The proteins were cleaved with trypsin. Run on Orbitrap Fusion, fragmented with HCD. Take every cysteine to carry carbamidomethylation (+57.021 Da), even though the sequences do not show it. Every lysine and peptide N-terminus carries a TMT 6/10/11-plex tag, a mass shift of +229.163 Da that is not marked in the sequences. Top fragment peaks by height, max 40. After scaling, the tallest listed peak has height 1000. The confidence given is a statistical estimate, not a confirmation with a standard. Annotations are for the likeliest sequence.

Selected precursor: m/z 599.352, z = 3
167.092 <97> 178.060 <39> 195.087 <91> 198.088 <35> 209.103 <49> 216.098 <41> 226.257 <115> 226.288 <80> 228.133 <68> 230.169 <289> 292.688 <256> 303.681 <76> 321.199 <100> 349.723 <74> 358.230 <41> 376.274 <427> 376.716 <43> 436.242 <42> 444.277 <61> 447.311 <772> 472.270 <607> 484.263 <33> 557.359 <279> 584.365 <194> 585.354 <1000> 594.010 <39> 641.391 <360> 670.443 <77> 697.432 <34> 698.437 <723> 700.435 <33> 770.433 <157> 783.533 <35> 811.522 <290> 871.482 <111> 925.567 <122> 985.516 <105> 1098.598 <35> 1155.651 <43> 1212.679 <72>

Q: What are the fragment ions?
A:
b4	585.354
y2	447.311
b5	698.437
b3	472.270
y1	376.274
y4	641.391
b6	811.522
intact tag	230.169
a4	557.359
y3^2	292.688
y3	584.365
y5	770.433
b7	925.567
y6	871.482
y7	985.516
y4^2	321.199
int. GH-CO	167.092
int. GH	195.087
a5	670.443
b10	1212.679
int. NI	228.133
a3	444.277
int. HA	209.103
y5-H2O^2	376.716
b9	1155.651
y6^2	436.242
int. NT	216.098
b2	358.230
int. NT-H2O	198.088
y8	1098.598
y7-H2O^2	484.263

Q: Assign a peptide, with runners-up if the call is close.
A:
1. AGNILLNTEGHAK [very strong]

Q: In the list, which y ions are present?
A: y1, y2, y3, y4, y5, y6, y7 and y8.